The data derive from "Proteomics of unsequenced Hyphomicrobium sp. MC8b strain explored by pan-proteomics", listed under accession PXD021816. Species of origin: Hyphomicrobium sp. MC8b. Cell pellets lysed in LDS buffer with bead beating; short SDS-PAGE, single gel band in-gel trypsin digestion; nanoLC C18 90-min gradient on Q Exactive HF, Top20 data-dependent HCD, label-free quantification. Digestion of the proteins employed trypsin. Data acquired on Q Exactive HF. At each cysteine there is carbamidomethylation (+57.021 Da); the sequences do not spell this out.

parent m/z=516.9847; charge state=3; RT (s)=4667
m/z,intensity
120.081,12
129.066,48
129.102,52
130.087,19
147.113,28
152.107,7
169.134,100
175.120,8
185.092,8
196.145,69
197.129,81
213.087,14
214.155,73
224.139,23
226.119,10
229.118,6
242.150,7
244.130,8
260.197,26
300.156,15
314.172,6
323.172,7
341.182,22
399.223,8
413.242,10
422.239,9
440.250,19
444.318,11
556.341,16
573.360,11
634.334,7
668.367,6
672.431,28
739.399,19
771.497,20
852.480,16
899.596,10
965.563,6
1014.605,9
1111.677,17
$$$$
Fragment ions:
129.102  y(1)-H2O
130.087  y(1)-NH3
147.113  y(1)
214.155  a(2)
224.139  b(2)-H2O
242.150  b(2)
260.197  y(2)
300.156  VEA internal
314.172  EAI internal
341.182  PDK internal
399.223  VVEA internal
413.242  VEAI internal
440.250  VPDK internal
444.318  y(4)
556.341  y(10)++
573.360  y(5)
672.431  y(6)
771.497  y(7)
899.596  y(8)
1111.677  y(10)
Peptide matches:
- QIPVPDKVVEAILK, 99%
PTMs: none; Chemical formula: C72H125N17O20; Monoisotopic mass: 1547.9287 Da; Neutral mass: 1547.932 Da